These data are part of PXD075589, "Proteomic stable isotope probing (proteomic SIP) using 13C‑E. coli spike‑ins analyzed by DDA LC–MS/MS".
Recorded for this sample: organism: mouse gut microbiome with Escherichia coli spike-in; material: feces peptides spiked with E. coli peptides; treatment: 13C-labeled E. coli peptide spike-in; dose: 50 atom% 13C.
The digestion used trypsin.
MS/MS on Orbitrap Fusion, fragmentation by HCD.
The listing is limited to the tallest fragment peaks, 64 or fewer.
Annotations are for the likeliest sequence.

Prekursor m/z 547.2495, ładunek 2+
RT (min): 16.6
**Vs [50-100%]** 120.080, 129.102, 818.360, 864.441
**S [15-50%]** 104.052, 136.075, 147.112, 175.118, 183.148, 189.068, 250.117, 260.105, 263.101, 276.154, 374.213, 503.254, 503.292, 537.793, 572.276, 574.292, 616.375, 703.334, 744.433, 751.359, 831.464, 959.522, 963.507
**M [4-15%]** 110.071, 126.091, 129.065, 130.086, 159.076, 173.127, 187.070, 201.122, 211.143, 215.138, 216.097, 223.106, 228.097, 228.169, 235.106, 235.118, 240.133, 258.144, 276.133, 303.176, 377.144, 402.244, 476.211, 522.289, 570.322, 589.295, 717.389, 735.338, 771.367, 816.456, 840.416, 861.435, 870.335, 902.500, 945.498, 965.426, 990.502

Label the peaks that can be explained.
y1 at 175.118 | y2 at 303.176 | y3 at 374.213 | y4 at 503.254 | y5 at 574.292 | y6 at 703.334 | y7 at 818.360 | y8 at 965.426 | b2 at 129.065 | b3 at 276.133 | immonium F at 120.080

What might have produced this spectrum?
GAFDEAEAQR
Probability: 0.99
Other contenders: -
Likely interfering peptide: KVINDFVEK (2+), giving y1 at 147.112 | b2 at 228.169 | y2 at 276.154 | y4 at 522.289 | b5 at 570.322 | b6 at 717.389 | y6 at 751.359 | b7 at 816.456 | y7 at 864.441 | b8 at 945.498 | y8 at 963.507